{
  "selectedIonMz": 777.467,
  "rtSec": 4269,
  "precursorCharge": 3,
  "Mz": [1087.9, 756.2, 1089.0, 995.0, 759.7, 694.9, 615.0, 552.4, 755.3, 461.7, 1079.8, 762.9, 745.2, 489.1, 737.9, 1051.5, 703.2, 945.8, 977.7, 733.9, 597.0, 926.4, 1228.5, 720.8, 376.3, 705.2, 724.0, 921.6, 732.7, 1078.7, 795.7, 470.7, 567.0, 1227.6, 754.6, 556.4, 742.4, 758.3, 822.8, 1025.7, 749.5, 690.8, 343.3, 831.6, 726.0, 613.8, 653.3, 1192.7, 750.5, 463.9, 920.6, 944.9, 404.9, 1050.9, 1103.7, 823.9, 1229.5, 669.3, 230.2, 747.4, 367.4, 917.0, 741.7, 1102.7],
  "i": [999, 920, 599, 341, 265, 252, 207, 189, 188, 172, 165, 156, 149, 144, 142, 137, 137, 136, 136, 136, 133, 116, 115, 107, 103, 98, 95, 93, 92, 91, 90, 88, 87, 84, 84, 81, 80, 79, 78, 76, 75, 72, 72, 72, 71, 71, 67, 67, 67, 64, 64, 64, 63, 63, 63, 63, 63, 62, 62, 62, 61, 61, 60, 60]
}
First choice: [TMT6plex]-IVNLQEVLSENEK[TMT6plex]K[TMT6plex] (0.99)
PTMs: a TMT 6/10/11-plex tag on the N-terminus, a TMT 6/10/11-plex tag on K13 and a TMT 6/10/11-plex tag on K14; Formula: C95[13C]12H183N22[15N]3O31; Calculated mass: 2329.3825 Da; Share of listed intensity explained: 17%; Bond coverage: 9 of 13; Organism: Mus musculus; Precursor neutral mass: 2329.379 Da; Residues whose order the peaks leave open: V2-N3, Q5-E6, S9-E10, N11-E12
Labelled peaks:
mz,ion
343.3,b1
367.4,y2 2+
376.3,y1
489.1,y4 2+
556.4,b3
597.0,y6 2+
653.3,y7 2+
703.2,y8 2+
726.0,b11-H2O 2+
831.6,y10 2+
926.4,b6
995.0,y13 2+
1025.7,b7
1192.7,y6

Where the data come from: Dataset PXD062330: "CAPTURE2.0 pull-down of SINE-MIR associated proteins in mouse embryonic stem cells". Taxonomy: Mus musculus. The sample: strain: embryonic stem cells; material: cells; extract: CAPTURE2.0 biotin pull-down (biotinylated dCas9 with MIR-targeting sgRNAs). Digestion was done with trypsin. MS2 spectra: CID, acquired on Orbitrap Eclipse. Fragment masses are of low resolution, good to about 0.5 m/z.